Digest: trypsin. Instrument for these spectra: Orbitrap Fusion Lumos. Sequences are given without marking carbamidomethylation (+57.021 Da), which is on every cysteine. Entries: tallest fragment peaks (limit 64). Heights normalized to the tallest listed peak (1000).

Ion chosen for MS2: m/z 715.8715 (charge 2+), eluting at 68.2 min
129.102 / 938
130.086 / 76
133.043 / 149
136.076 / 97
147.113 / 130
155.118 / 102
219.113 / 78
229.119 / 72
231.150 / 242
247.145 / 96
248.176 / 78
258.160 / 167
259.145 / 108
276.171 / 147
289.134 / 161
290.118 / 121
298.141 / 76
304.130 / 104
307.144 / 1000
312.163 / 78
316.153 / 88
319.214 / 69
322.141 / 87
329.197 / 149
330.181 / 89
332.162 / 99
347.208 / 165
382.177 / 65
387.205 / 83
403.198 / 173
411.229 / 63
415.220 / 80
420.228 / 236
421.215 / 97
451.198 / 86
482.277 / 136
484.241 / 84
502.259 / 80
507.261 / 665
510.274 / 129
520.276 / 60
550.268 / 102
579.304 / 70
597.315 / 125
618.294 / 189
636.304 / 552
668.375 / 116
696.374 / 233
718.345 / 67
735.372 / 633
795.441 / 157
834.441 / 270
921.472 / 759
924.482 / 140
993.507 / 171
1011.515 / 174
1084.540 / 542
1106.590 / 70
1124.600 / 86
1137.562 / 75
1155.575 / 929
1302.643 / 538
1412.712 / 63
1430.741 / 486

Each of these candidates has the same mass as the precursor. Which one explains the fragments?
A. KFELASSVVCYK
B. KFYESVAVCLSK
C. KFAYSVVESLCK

The peptide is KFAYSVVESLCK (C). Series b and y, matched ions: 4 for A, 6 for B and 19 for C.

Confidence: firm
Assigned peaks: y1+ 147.113 | y2+ 307.144 | y3+ 420.228 | y4+ 507.261 | y5+ 636.304 | y6+ 735.372 | y7+ 834.441 | y8+ 921.472 | y9+ 1084.540 | y10+ 1155.575 | y11+ 1302.643 | b2+ 276.171 | b3+ 347.208 | b4+ 510.274 | b6+ 696.374 | b7+ 795.441 | b8+ 924.482 | b9+ 1011.515 | b10+ 1124.600 | y1-H2O+ 129.102 | y1-NH3+ 130.086 | y2-H2O+ 289.134 | y2-NH3+ 290.118 | y3-NH3+ 403.198 | y5-H2O+ 618.294 | y6-NH3+ 718.345 | y10-H2O+ 1137.562 | b2-H2O+ 258.160 | b2-NH3+ 259.145 | b3-H2O+ 329.197 | b3-NH3+ 330.181 | b9-H2O+ 993.507 | b10-H2O+ 1106.590 | a2+ 248.176 | a3+ 319.214 | a4+ 482.277 | a6+ 668.375 | prec+ 1430.741 | int FA 219.113 | int VE 229.119 | int VES-H2O 298.141 | int AYS-H2O 304.130 | int VES 316.153 | int AYS 322.141 | int FAY 382.177 | int SVVE 415.220 | immonium C(cam) 133.043 | immonium Y 136.076